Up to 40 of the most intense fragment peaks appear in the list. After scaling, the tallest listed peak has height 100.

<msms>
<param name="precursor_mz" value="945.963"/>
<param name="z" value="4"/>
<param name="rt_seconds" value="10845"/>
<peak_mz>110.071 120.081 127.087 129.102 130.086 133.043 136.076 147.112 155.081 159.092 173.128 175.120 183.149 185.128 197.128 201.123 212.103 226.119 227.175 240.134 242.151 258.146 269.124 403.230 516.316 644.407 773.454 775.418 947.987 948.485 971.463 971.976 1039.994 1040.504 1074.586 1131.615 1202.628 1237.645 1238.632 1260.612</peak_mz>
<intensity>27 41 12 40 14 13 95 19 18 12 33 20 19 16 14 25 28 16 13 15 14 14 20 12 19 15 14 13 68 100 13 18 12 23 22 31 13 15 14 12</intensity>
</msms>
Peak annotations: 110.07 H immonium, 129.10 y1-H2O, 130.09 y1-NH3, 133.04 C(cam) immonium, 136.08 Y immonium, 147.11 y1, 173.13 a2, 201.12 b2, 212.10 int GPG, 240.13 b3-H2O, 258.15 b3, 269.12 int GPN, 403.23 y4, 516.32 y5, 644.41 y6, 773.45 y7, 971.46 y17++, 1039.99 y18++, 1040.50 y18++ isotope, 1074.59 y10, 1237.65 y11
Proposed peptides:
1. SLGPNSC[Carbamidomethyl]SAN[Deamidated]GPGLYLIHGPNLYC[Carbamidomethyl]YSDVEKLNAAK: 45%
2. SLGPNSC[Carbamidomethyl]SANGPGLYLIHGPNLYC[Carbamidomethyl]YSDVEKLNAAK at M+1: 20%
3. SLGPN[Deamidated]SC[Carbamidomethyl]SANGPGLYLIHGPNLYC[Carbamidomethyl]YSDVEKLNAAK: 10%
4. SLGPNSC[Carbamidomethyl]SANGPGLYLIHGPN[Deamidated]LYC[Carbamidomethyl]YSDVEKLNAAK: 10%

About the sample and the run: The sample analysed here came from Homo sapiens. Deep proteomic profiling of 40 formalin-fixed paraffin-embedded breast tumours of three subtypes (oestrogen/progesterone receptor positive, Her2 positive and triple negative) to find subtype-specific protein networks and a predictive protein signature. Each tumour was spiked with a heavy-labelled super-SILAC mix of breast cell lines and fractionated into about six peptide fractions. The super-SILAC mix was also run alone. Sample conditions: material: breast tumour tissue (FFPE) spiked with super-SILAC mix. Proteolysis: trypsin. MS/MS fragmentation: HCD.